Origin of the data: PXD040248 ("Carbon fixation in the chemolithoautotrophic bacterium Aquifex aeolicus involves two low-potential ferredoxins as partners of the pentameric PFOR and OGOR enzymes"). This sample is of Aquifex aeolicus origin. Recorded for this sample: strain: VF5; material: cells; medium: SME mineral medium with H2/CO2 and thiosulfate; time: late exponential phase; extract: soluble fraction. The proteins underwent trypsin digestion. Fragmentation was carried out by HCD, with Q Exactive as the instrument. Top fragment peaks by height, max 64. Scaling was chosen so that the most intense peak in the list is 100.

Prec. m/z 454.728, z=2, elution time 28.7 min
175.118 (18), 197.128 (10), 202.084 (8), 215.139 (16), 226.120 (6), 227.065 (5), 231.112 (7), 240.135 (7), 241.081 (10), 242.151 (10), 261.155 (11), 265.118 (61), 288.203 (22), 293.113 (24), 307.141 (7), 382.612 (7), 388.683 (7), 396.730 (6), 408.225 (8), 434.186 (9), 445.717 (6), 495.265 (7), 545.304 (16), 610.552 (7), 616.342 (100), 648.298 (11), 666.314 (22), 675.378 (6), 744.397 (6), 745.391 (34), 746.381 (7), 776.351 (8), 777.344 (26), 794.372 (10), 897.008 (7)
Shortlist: {"YEAQEIR": "99%"}
Formula: C39H61N11O14
Theoretical neutral mass: 907.4399 Da
Intensity explained: 52%
Bonds covered: 5 of 6
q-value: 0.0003
Source protein: Isoleucine--tRNA ligase (ileS, O66651)
Precursor neutral mass: 907.441 Da
Marked peaks:
175.118,y1
288.203,y2
545.304,y4
616.342,y5
745.391,y6
293.113,b2
265.118,a2